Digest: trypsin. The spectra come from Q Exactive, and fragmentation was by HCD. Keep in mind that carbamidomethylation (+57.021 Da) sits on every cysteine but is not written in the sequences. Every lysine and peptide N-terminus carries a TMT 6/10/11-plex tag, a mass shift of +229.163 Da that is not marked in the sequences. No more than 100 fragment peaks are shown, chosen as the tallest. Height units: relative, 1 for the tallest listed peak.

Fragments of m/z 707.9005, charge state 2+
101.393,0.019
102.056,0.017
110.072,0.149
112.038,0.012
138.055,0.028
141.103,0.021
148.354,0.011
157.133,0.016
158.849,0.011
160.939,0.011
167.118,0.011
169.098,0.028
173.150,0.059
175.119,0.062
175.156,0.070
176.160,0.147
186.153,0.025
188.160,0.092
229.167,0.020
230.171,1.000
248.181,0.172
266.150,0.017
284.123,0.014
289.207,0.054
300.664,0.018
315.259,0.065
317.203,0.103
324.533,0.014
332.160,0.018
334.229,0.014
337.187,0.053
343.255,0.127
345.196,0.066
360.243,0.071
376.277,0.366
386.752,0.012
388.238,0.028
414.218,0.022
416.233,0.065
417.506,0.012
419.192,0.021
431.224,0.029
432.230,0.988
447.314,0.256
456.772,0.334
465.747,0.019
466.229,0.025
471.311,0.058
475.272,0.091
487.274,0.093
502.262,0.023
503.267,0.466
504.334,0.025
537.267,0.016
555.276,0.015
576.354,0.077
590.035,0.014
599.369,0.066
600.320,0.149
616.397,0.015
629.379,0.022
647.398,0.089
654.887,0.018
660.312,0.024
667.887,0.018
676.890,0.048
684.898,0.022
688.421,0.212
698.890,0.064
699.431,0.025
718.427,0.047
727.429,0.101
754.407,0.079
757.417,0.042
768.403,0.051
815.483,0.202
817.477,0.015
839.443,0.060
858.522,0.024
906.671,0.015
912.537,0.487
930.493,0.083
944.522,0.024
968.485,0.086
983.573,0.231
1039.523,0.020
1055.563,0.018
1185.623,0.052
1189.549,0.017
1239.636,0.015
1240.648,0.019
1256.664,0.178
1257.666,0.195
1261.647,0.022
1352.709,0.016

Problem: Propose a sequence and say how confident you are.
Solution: SDAPPAAEAK
Estimated probability: 0.99

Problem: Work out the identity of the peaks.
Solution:
| m/z | ion |
|---|---|
| 102.056 | immonium E |
| 141.103 | internal-AP-CO |
| 169.098 | internal-AP |
| 230.171 | cleaved tag |
| 266.150 | internal-APP |
| 284.123 | internal-DAP |
| 289.207 | a1 |
| 317.203 | b1 |
| 337.187 | internal-APPA |
| 376.277 | y1 |
| 414.218 | b2-H2O |
| 432.230 | b2 |
| 447.314 | y2 |
| 456.772 | y7(2+) |
| 466.229 | internal-PPAAE |
| 475.272 | a3 |
| 503.267 | b3 |
| 537.267 | internal-PPAAEA |
| 576.354 | y3 |
| 600.320 | b4 |
| 629.379 | y4-H2O |
| 647.398 | y4 |
| 698.890 | precursor-H2O(2+) |
| 718.427 | y5 |
| 768.403 | b6 |
| 815.483 | y6 |
| 839.443 | b7 |
| 912.537 | y7 |
| 968.485 | b8 |
| 983.573 | y8 |
| 1039.523 | b9 |

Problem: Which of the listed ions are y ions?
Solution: y1, y2, y3, y4, y5, y6, y7 and y8.

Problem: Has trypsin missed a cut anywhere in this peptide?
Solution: There are none.

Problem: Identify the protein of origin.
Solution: Sorting nexin-1 (SNX1, I3K4V5), residues 185 to 194.